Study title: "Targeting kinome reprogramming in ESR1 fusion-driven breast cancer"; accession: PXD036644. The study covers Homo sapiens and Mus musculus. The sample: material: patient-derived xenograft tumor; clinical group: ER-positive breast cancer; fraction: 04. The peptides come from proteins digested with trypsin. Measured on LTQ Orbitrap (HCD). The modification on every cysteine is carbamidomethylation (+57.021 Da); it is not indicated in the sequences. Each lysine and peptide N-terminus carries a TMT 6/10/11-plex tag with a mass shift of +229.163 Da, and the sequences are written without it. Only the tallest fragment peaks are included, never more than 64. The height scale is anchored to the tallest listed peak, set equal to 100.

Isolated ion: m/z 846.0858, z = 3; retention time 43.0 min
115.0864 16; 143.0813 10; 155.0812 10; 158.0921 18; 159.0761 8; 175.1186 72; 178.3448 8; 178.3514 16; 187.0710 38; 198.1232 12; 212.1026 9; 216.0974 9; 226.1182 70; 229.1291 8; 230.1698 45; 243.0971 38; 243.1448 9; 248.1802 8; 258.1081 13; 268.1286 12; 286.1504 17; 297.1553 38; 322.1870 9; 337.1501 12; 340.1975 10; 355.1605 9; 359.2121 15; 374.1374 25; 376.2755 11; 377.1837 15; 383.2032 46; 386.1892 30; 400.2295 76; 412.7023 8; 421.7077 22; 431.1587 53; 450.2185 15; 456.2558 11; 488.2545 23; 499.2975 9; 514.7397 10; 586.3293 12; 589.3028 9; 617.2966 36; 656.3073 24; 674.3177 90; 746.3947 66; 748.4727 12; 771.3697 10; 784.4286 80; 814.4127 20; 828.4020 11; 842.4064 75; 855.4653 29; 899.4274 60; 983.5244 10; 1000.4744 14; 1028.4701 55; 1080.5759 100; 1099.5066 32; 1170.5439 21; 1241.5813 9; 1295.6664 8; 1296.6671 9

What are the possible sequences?
EEEGPAGEAAASQPQAPTSVPGAR
Confidence: 99%
Competing matches: nothing close

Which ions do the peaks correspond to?
1080.58	y11
674.32	b4
784.43	y8
400.23	y4
842.41	b6
175.12	y1
226.12	internal-QP
899.43	b7
1028.47	b8
383.20	y4-17
230.17	intact tag
187.07	internal-EG
297.16	internal-PQA
617.30	b3
1099.51	b9
855.47	y9
656.31	b4-18
488.25	b2
1170.54	b10
814.41	a6
158.09	y1-17
286.15	y3-17
115.09	internal-AA-28
359.21	b1
1000.47	a8
258.11	internal-AGE
198.12	internal-QP-28
586.33	y6
143.08	internal-AA
771.37	b5
983.52	y10
155.08	internal-GP
589.30	a3
1241.58	b11
216.10	internal-SQ
1296.67	y13+i
499.30	y5
355.16	internal-EGPA
159.08	internal-AS
1295.67	y13
229.13	y2-17